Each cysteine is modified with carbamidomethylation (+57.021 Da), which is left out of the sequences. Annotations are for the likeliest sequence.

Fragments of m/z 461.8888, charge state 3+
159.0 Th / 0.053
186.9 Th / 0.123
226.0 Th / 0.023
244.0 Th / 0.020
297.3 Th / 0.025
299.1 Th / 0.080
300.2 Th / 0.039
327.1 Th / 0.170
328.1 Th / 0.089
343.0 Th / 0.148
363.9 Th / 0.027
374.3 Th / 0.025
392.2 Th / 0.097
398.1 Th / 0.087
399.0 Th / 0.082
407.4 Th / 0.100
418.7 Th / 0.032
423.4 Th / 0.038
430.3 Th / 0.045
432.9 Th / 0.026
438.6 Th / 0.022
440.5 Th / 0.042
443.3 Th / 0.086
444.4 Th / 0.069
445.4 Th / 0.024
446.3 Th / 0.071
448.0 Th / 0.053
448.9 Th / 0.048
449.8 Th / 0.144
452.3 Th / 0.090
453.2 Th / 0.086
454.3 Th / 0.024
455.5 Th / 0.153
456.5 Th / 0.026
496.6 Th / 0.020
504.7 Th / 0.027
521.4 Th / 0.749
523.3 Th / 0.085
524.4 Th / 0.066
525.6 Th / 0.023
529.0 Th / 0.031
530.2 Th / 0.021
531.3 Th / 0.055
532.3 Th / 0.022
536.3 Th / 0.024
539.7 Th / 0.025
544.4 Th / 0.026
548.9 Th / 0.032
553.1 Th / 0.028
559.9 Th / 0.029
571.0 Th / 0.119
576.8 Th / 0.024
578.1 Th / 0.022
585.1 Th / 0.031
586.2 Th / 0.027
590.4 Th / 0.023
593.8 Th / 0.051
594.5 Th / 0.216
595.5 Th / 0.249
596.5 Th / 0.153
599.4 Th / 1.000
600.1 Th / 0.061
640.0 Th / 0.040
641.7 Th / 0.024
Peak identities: {"b2+": 186.9, "b3+": 244.0, "b4+": 343.0, "y7++": 407.4, "y9++": 521.4, "y10++ or b6+": 571.0, "y11++": 599.4}
Best candidate: DAGVEVSTEHSPR (99%)
Precursor mass error: +1.4 ppm | Backbone bonds with an ion: 4 of 12 | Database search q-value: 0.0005 | Observed mass: 1382.645 Da | Order not shown by the fragments: D1-A2, E5-V6, S7-R13

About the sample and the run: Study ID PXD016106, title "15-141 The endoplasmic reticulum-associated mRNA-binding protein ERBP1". Taxon: Trypanosoma brucei. Recorded for this sample: material: bloodstream-form cells, affinity-purified protein complexes; extract: tandem affinity purification eluate. The protease here was trypsin. The mass spectrometer used was LTQ Orbitrap, with CID as the fragmentation method. Fragment masses are of low resolution, good to about 0.5 m/z.